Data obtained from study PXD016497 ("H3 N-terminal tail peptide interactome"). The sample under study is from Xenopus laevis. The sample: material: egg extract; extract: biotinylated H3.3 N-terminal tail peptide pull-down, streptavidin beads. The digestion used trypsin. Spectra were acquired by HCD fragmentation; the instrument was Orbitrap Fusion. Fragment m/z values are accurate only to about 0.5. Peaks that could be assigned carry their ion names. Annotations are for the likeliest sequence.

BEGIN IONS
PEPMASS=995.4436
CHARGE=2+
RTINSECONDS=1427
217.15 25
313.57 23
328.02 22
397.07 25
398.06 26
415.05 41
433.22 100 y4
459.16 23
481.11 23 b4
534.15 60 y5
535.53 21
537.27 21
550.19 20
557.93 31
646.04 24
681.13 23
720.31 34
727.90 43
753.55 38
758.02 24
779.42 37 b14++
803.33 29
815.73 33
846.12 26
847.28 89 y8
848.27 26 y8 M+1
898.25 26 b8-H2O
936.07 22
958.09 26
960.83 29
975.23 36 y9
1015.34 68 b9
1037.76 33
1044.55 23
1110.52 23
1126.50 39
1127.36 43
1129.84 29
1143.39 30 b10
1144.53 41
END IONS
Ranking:
1. QNTHNYSAVQPSETPTES - 90%
Modified residues: none; Elemental formula: C82H124N24O34; Theoretical neutral mass: 1988.8712 Da; Precursor mass error: +0.7 ppm; Share of listed intensity explained: 36%; Backbone bonds with an ion: 5 of 17; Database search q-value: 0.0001; Protein's organism: Xenopus laevis; Neutral mass: 1988.873 Da; Order taken from the database: Q1-H4, N5-V9, P11-E13, P15-S18